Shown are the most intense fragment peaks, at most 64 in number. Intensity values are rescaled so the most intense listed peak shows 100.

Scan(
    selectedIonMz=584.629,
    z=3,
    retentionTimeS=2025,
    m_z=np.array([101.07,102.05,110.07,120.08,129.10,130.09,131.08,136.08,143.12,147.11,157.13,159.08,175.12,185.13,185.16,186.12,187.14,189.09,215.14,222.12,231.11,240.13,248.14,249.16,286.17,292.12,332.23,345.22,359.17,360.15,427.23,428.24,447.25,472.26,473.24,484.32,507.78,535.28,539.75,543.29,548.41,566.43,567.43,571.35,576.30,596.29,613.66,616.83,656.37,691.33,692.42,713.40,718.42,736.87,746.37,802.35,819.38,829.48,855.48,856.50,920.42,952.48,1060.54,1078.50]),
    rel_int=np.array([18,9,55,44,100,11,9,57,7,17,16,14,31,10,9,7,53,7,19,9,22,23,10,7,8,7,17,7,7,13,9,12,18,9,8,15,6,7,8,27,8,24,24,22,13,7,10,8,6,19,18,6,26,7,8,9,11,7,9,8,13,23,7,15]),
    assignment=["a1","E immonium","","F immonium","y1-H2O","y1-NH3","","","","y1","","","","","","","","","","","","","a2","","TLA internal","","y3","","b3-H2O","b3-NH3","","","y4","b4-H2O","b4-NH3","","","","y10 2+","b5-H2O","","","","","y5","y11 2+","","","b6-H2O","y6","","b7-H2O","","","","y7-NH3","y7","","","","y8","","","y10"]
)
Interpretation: QFTLALGTTQDEN[+0.9840]GKK
ID confidence: 0.99
PTMs: deamidation on N13; Monoisotopic mass: 1750.8737 Da; Matched intensity: 41%; Bonds covered: 9 of 15; From protein: Sphingomyelin phosphodiesterase 4 (SMPD4, Q9NXE4); Order not fixed by the main ion series: Q1-A5, G7-T8, G14-K15

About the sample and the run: The biological source of the sample is Homo sapiens. Experimental condition: run type: fraction series; strain: HCCLM3; material: cells; health: hepatocellular carcinoma; method: Q Exactive, data-dependent LC-MS/MS. Peptide fragmentation: HCD.